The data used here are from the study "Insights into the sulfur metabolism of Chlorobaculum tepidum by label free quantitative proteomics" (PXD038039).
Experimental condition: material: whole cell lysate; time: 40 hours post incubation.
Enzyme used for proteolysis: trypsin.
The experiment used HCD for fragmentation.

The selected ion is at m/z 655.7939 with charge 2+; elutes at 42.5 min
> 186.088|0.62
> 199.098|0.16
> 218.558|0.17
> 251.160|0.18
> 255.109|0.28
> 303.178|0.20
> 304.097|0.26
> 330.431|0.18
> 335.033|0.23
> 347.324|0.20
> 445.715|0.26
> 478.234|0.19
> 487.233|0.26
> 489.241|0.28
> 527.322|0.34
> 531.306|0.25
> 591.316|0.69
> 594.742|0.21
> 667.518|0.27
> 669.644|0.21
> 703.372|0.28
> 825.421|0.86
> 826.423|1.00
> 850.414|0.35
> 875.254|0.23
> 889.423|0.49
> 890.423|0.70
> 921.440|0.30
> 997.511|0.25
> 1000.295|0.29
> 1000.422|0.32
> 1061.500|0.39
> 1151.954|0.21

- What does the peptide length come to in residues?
  12 residues in total.

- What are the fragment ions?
  303.178  y2
489.241  y4
703.372  y6
850.414  y7
921.440  y8
186.088  b2
1061.500  y10-CH4SO

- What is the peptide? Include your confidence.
    NAGM[+15.9949]AM[+15.9949]TLGEQR (confidence 99%)

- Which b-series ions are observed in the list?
  b2.